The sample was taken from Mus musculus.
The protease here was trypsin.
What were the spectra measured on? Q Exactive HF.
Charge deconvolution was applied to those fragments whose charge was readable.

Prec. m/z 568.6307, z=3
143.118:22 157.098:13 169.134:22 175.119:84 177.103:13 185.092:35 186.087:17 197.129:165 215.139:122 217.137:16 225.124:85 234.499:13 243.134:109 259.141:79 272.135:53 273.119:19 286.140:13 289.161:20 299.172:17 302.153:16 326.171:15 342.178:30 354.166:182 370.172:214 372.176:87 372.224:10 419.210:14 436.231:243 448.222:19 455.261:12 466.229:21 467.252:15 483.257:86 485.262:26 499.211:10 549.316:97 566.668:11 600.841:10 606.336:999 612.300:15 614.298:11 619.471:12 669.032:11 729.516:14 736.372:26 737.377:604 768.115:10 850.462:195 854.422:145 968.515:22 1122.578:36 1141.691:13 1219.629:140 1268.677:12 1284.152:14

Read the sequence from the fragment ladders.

Precursor record: m/z 568.6307 | charge 3+ | neutral mass 1702.870 Da.

y series, C-terminal residue first, counted from water plus a proton (19.018):
y1 175.119: +156.101 = R
y2 289.161: +114.042 = N
y3 436.231: +147.070 = F
y4 549.316: +113.085 = L/I
y5 606.336: +57.020 = G
y6 737.377: +131.041 = M
y7 850.462: +113.085 = L/I
y ion 1122.578: +272.116 = an unresolved gap
y ion 1219.629: +97.051 = P
Between the last y ion and the whole peptide (MH+): 484.25 = an unresolved gap

b ladder as read from the N-terminus, with a proton (1.007) as the base:
b2 243.134: +242.127 = a gap that may be E + L/I, or K + N (this step gives no order)
b3 372.176: +129.042 = E
b4 485.262: +113.086 = L/I
b ion 854.422: +369.160 = an unresolved gap

Sequence with mass gaps: <242.127>ELP<272.116>LMGLFNR. Any L could be I.

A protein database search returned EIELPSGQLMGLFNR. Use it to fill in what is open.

EI accounts for the 242.127 gap (calc. 242.127).
SGQ accounts for the 272.116 gap (calc. 272.112).
The whole peptide comes to 1702.871 Da, against 1702.870 measured.

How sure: 99%
Peak assignments:
- internal PS-CO, 157.098
- y1+, 175.119
- internal PS, 185.092
- internal GQ, 186.087
- a2+, 215.139
- b2-H2O+, 225.124
- b2+, 243.134
- y2-NH3+, 272.135
- internal SGQ, 273.119
- y2+, 289.161
- internal GQL, 299.172
- internal LMG, 302.153
- b3-H2O+, 354.166
- internal PSGQ, 370.172
- b3+, 372.176
- y3+, 436.231
- b4-H2O+, 467.252
- internal PSGQL, 483.257
- b4+, 485.262
- y4+, 549.316
- y5+, 606.336
- internal PSGQLM, 614.298
- y6+, 737.377
- y7+, 850.462
- b8+, 854.422
- y10+, 1122.578
- y11+, 1219.629